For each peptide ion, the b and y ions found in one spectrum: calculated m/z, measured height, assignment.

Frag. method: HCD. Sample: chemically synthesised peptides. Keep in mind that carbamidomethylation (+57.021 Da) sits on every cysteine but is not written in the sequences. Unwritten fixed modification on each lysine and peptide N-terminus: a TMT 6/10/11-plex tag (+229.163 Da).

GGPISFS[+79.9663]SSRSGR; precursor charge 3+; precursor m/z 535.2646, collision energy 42
175.119	24	y1
232.140	4	y2
281.656	4	y5²⁺
287.192	6	b1
319.172	11	y3
325.172	8	y6²⁺
344.213	100	b2
441.266	9	b3
554.350	23	b4
641.382	14	b5

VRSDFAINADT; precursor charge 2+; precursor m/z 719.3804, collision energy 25
120.066	1	y1
235.092	3	y2
306.130	1	y3
417.737	2	b5²⁺
420.173	3	y4
453.256	4	b6²⁺
509.798	8	b7²⁺
533.257	1	y5
566.819	23	b8²⁺
602.338	26	b9²⁺
659.851	100	b10²⁺
687.399	11	b4
751.362	3	y7
834.467	1	b5
905.504	3	b6
1018.588	5	b7
1132.631	2	b8
1203.668	1	b9

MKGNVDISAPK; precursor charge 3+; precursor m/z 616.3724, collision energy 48
237.168	10	y2²⁺
316.202	20	y4²⁺
359.738	7	b2²⁺
361.211	20	b1
376.276	51	y1
388.249	8	b3²⁺
445.270	34	b4²⁺
473.328	100	y2
494.804	6	b5²⁺
544.366	8	y3
552.318	78	b6²⁺
608.860	3	b7²⁺
631.398	10	y4
652.376	2	b8²⁺
718.469	4	b2
736.421	1	b10²⁺
744.482	4	y5
775.490	1	b3
859.509	2	y6
889.533	5	b4
988.601	1	b5
1103.628	10	b6
1216.712	1	b7

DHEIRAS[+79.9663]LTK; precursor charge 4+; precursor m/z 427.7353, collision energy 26
239.165	13	y2²⁺
241.632	39	b2²⁺
294.166	5	b5³⁺
306.153	24	b3²⁺
317.845	3	b6³⁺
345.197	25	b1
373.511	3	b7³⁺
376.276	100	y1
409.562	5	y8³⁺
440.746	4	b5²⁺
455.248	4	y9³⁺
476.264	3	b6²⁺
477.323	42	y2
482.256	29	b2
492.776	4	y6²⁺
549.318	19	y7²⁺
590.407	7	y3
611.299	6	b3
613.839	10	y8²⁺

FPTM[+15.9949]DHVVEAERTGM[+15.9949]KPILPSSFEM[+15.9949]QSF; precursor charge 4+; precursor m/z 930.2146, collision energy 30
166.086	29	y1
253.118	38	y2
377.239	22	b1
381.177	14	y3
487.734	60	b6²⁺
528.212	11	y4
537.268	35	b7²⁺
586.802	14	b8²⁺
651.323	8	b9²⁺
657.255	5	y5
686.842	3	b10²⁺
722.374	5	b4
774.066	14	b16³⁺
837.401	18	b5
844.111	22	b18³⁺
878.463	6	y13²⁺
879.938	6	b13²⁺
881.806	83	b19³⁺
943.168	15	b21³⁺
972.178	23	b22³⁺
1021.201	29	b23³⁺
1064.215	100	b24³⁺
1075.440	22	y9
1113.227	65	b25³⁺
1155.913	15	b26³⁺
1273.627	6	y20²⁺
1322.206	6	b19²⁺
1323.161	17	y21²⁺
1372.695	6	y22²⁺